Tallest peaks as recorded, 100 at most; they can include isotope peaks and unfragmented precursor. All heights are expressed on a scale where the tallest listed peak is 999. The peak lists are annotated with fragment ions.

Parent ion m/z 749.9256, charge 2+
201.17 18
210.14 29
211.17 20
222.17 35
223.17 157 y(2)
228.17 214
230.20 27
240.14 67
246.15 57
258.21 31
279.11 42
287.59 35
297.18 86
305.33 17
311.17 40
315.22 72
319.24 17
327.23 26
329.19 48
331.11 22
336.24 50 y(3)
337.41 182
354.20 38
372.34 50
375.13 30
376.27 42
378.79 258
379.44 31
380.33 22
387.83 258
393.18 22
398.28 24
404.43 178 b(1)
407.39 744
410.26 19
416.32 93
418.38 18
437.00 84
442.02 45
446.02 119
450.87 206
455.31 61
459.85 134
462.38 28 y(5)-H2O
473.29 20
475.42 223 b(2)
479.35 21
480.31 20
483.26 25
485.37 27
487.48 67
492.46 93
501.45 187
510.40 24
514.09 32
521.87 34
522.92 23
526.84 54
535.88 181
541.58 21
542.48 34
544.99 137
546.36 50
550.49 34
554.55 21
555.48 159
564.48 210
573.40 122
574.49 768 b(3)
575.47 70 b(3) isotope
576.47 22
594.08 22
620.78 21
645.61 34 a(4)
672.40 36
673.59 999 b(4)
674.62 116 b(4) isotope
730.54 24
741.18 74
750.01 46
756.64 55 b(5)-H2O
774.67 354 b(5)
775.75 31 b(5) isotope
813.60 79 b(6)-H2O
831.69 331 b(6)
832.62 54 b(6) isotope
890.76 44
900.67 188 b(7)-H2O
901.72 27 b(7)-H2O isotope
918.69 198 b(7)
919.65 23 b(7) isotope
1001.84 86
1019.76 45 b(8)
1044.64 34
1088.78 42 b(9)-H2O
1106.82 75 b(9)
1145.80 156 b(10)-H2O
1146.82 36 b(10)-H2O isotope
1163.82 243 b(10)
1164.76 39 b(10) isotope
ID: (+304.21)-VAVVTGSTSGIGF 0.99
PTMs: a TMTpro tag on the N-terminus | Molecular formula: C61[13C]7H112N14[15N]2O21 | Calculated monoisotopic mass: 1497.8363 Da | Explained intensity: 46% | Cleavages seen: 11 of 12 | Protein: Dehydrogenase/reductase SDR family member 2, mitochondrial (DHRS2, Q13268) | Position in protein: 38-50 | Organism: Homo sapiens | Precursor neutral mass: 1497.837 Da | Order not shown by the fragments: G12-F13

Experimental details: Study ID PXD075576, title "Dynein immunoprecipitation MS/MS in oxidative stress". The sample originates from Homo sapiens. Proteolysis was carried out with trypsin. Acquisition: HCD on Orbitrap Eclipse. Fragment tolerance: 0.5 m/z.